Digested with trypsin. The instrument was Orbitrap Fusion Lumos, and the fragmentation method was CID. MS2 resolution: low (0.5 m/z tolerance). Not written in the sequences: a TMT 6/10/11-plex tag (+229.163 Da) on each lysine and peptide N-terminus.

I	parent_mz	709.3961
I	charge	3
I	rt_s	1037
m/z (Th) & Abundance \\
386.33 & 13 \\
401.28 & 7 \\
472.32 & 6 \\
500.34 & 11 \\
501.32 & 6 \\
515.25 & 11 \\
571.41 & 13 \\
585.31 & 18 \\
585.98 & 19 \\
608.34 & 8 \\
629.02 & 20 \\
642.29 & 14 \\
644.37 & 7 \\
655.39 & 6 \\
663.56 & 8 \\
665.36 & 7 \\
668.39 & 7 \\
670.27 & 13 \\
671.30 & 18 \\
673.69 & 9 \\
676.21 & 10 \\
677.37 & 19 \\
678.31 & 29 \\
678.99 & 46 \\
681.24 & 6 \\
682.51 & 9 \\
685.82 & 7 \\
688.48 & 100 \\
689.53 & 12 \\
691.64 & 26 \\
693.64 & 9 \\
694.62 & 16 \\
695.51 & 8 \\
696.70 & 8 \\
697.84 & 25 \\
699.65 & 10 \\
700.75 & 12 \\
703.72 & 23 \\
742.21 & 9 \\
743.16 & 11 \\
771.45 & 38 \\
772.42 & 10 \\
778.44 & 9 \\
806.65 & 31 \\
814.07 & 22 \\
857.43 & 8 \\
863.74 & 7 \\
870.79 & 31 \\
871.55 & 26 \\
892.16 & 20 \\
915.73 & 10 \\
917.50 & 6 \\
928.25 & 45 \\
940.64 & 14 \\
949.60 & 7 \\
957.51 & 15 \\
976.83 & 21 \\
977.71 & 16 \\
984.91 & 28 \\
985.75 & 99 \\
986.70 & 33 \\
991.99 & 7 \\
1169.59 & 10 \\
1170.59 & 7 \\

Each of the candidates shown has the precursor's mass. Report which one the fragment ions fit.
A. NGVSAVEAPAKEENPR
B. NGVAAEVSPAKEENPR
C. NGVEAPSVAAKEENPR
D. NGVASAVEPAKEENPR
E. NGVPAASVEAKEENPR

Option B: NGVAAEVSPAKEENPR. Matches (b and y ions) = 18 for A, 24 for B, 17 for C, 20 for D and 16 for E.

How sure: 0.99
Assignments:
928.25,b14++
771.45,b6
806.65,b12++
870.79,b13++ or b7
678.31,y10++
703.72,p-H2O+++
814.07,y13++
976.83,b15++
892.16,y15++
629.02,y9++
585.31,y8++
957.51,b8
642.29,b5
571.41,b4
386.33,y3
515.25,y4
743.16,y11++
500.34,b3
772.42,b6 isotope
1169.59,y8
742.21,b11++
778.44,y12++
863.74,y14++
1170.59,y8 isotope
644.37,y5
401.28,b2
472.32,a3